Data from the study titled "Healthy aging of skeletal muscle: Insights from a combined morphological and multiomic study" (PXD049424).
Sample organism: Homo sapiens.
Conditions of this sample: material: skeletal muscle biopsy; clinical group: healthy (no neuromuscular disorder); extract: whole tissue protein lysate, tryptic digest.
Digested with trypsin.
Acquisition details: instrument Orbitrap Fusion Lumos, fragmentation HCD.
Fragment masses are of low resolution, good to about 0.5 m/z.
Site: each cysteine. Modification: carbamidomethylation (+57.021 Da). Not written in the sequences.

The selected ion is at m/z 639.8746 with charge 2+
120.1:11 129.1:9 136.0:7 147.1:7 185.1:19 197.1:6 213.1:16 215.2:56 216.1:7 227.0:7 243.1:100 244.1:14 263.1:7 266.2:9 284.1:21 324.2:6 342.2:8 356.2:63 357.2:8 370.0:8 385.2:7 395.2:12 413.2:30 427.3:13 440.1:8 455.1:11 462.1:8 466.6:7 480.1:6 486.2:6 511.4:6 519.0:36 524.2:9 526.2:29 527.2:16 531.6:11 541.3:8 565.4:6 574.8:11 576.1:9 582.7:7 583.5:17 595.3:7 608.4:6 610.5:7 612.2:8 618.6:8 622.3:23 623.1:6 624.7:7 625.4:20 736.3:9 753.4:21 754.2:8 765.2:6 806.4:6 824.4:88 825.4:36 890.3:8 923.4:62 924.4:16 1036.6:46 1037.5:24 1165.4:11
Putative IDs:
1. LELVAQVLEHK: 0.99
Mods: none
Elemental formula: C58H99N15O17
Explained intensity: 69%
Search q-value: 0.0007
Measured neutral mass: 1277.735 Da
Residues whose order the peaks leave open: A5-Q6, V7-L8
Fragment ions: 129.1 is y1-H2O, 147.1 is y1, 215.2 is a2, 243.1 is b2, 266.2 is y2-H2O, 284.1 is y2, 356.2 is b3, 357.2 is b3 M+1, 395.2 is y3-H2O, 413.2 is y3, 427.3 is a4, 455.1 is b4, 519.0 is y9²⁺, 526.2 is y4 or b5, 583.5 is y10²⁺, 608.4 is y5-NH3, 625.4 is y5, 736.3 is y6-NH3 or b7-NH3, 753.4 is y6 or b7, 806.4 is y7-H2O, 824.4 is y7, 825.4 is y7 M+1, 923.4 is y8, 924.4 is y8 M+1, 1036.6 is y9, 1037.5 is y9 M+1